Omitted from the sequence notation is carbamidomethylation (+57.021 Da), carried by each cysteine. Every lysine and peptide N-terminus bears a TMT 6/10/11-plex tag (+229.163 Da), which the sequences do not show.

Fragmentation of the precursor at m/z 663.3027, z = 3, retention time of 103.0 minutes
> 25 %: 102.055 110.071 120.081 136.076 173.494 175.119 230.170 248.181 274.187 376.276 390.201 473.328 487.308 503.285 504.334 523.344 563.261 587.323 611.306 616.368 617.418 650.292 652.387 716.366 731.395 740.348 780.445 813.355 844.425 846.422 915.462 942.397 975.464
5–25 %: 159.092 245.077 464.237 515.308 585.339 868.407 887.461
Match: CLLDDEAEYSCEVR (0.99)
Precursor mass error: -0.2 ppm | Share of listed intensity explained: 49% | Backbone bonds with an ion: 12 of 13 | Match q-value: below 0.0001 | Observed mass: 1986.886 Da
Fragment ions: y1 = 175.119 | y2 = 274.187 | y4 = 563.261 | y5 = 650.292 | y6 = 813.355 | y7 = 942.397 | b1 = 390.201 | b2 = 503.285 | b3 = 616.368 | b4 = 731.395 | b5 = 846.422 | b6 = 975.464 | int(DE) = 245.077 | E immonium = 102.055 | Y immonium = 136.076 | cleaved tag = 230.170

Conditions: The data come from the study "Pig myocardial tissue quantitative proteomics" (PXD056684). Species sampled: Sus scrofa domesticus. Sample details: strain: Large White; material: myocardial tissue. Protein cleavage by trypsin. The instrument in this experiment was Orbitrap Fusion; ions were fragmented by HCD.